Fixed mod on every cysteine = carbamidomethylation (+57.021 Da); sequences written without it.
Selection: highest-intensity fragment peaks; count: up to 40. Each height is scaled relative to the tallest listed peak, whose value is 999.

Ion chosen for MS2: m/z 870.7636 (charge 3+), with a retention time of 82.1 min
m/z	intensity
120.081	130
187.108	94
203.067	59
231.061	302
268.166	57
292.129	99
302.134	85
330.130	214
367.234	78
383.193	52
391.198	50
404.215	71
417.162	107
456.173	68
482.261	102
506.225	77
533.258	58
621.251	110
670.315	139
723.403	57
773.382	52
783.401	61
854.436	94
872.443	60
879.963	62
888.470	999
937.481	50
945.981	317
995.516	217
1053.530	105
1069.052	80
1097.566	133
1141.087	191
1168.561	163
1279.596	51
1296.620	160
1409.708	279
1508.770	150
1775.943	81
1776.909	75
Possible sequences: {"DDVSGFVDPGLVLQDAQALHEAGEK": 0.99}
Backbone bonds with an ion: 17 of 24 | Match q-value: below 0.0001 | Species: Mus musculus | Stretches of unproven order: P9-L11, A16-Q17, A22-K25
Identified fragments: {"404.215": "y(4)", "533.258": "y(5)", "670.315": "y(6)", "783.401": "y(7)", "854.436": "y(8)", "1053.530": "y(10)", "1168.561": "y(11)", "1296.620": "y(12)", "1409.708": "y(13)", "1508.770": "y(14)", "1775.943": "y(17)", "888.470": "y(17)++", "945.981": "y(18)++", "995.516": "y(19)++", "1069.052": "y(20)++", "1097.566": "y(21)++", "1141.087": "y(22)++", "231.061": "b(2)", "330.130": "b(3)", "417.162": "b(4)", "621.251": "b(6)", "1279.596": "y(12)-NH3", "879.963": "y(17)-NH3++", "456.173": "b(5)-H2O", "203.067": "a(2)", "302.134": "a(3)", "187.108": "internal VS", "268.166": "internal PGL", "292.129": "internal SGF", "367.234": "internal PGLV", "383.193": "internal DPGL", "391.198": "internal VSGF", "120.081": "imm F"}

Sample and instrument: Species: Mus musculus. Recorded for this sample: material: primary myoblasts; genotype: floxed control (Tnf flox); time: 2 days differentiation; extract: cytoplasmic protein fraction. The peptides result from digestion with trypsin. Spectra were acquired by HCD fragmentation; the instrument was Orbitrap Exploris 480.